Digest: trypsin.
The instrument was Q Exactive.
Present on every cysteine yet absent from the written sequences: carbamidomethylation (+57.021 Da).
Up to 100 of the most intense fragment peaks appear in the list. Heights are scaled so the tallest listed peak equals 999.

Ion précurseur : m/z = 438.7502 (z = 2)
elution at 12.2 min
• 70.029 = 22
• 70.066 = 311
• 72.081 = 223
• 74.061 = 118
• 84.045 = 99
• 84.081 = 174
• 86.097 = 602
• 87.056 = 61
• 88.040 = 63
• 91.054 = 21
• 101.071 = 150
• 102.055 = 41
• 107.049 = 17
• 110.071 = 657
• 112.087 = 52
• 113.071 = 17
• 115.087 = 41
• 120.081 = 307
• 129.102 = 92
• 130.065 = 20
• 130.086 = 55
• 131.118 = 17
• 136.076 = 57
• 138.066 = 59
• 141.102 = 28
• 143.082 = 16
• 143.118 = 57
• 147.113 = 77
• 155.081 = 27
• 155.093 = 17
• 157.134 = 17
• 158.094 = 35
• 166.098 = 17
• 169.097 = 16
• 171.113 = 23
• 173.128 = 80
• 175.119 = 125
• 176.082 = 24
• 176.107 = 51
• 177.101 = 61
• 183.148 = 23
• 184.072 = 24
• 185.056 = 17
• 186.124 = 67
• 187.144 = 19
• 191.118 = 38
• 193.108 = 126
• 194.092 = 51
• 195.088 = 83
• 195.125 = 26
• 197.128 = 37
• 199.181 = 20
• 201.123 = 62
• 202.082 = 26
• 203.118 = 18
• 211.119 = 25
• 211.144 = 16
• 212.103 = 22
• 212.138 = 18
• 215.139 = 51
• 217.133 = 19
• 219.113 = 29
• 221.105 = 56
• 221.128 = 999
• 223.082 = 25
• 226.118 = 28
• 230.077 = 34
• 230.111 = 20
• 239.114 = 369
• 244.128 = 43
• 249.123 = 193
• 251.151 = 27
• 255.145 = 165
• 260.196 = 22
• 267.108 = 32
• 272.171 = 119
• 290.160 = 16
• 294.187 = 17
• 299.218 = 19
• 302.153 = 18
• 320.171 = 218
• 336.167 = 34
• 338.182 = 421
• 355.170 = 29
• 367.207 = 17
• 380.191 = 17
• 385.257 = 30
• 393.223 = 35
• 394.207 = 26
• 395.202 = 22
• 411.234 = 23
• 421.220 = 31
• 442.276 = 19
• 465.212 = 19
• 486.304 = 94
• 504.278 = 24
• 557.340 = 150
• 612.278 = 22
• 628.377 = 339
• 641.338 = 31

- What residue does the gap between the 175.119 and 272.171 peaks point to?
  Observed difference: 97.052. Matching residue: proline (P). Residue mass: 97.053.

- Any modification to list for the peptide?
  Modifications to report: none.

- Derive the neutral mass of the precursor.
  From (m/z − 1.00728) × 2 we get 875.486 Da.

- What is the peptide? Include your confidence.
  {"TFAATIPR": "99%"}

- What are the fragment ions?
  70.066 imm P | 74.061 a1 | 86.097 imm L/I | 112.087 imm R-NH3 | 115.087 int(AA-CO) | 120.081 imm F | 143.082 int(AA) | 158.094 y1-NH3 | 175.119 y1 | 183.148 int(IP-CO) | 187.144 int(TI-CO) | 191.118 int(FA-CO) | 197.128 int(TI-H2O) | 211.144 int(IP) | 215.139 int(TI) | 219.113 int(FA) | 221.128 a2 | 226.118 int(AAT-H2O) | 244.128 int(AAT) | 249.123 b2 | 255.145 y2-NH3 | 272.171 y2 | 302.153 b3-H2O | 385.257 y3 | 486.304 y4 | 557.340 y5 | 628.377 y6